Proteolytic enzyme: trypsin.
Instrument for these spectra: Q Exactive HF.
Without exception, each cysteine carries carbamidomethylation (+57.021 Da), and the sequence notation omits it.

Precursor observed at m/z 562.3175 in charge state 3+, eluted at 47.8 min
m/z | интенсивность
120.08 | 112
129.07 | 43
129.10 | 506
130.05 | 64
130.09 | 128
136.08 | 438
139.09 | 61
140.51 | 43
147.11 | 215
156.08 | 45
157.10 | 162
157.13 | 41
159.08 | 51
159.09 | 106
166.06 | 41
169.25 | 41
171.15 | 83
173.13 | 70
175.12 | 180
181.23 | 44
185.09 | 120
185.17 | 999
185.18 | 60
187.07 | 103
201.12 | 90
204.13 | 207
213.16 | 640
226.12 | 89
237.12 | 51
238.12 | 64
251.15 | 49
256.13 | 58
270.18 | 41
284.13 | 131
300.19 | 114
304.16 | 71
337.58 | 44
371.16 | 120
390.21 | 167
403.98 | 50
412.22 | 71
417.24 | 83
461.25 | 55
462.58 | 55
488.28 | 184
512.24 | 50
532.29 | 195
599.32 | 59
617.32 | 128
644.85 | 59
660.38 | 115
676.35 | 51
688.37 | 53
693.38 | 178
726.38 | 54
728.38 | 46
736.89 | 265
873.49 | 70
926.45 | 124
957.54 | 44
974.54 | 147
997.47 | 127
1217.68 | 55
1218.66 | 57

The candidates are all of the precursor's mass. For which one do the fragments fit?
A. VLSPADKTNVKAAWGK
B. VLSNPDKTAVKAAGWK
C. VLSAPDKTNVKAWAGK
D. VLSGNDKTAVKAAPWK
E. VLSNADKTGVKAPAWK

Pick A, VLSPADKTNVKAAWGK. The counts of b and y ions that match are 14 for A, 9 for B, 12 for C, 5 for D and 7 for E.

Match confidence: almost certain
Peak labels:
  147.11 y(1)+
  204.13 y(2)+
  390.21 y(3)+
  461.25 y(4)+
  532.29 y(5)+
  660.38 y(6)+
  873.49 y(8)+
  974.54 y(9)+
  1217.68 y(11)+
  644.85 y(12)++
  693.38 y(13)++
  736.89 y(14)++
  213.16 b(2)+
  300.19 b(3)+
  129.10 y(1)-H2O+
  130.09 y(1)-NH3+
  728.38 y(14)-NH3++
  185.17 a(2)+
  157.10 internal SP-CO
  159.08 internal AD-CO
  173.13 internal LS-CO
  185.09 internal SP
  187.07 internal AD
  201.12 internal LS
  238.12 internal SPA-H2O
  256.13 internal SPA
  284.13 internal PAD
  371.16 internal SPAD
  412.22 internal PADK
  159.09 W immonium